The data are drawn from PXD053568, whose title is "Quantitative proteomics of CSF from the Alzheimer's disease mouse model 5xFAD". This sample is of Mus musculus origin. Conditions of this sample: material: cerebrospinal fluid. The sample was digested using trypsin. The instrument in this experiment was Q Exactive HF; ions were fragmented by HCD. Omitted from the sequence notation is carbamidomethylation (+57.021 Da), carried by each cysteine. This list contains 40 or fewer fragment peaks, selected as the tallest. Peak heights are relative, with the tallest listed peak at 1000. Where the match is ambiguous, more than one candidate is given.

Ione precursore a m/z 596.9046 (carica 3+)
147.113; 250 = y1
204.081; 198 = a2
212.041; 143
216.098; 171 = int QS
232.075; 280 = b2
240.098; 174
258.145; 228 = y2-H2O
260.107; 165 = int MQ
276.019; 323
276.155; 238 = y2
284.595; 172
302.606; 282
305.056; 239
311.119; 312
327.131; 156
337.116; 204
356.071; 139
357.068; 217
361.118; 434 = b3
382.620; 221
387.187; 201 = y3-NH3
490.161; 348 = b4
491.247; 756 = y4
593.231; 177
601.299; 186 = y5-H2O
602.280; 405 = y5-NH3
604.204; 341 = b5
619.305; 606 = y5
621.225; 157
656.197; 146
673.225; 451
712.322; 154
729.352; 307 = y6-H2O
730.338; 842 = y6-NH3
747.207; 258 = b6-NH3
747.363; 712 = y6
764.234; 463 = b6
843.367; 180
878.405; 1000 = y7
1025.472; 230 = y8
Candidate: CAEENCFMQQSQEK
Confidence: confident, 99%
Elemental formula: C70H109N21O28S3
Precursor error: +0.4 ppm
Share of listed intensity explained: 69%
Cleavages seen: 11 of 13
Protein's organism: Mus musculus
Neutral mass: 1787.692 Da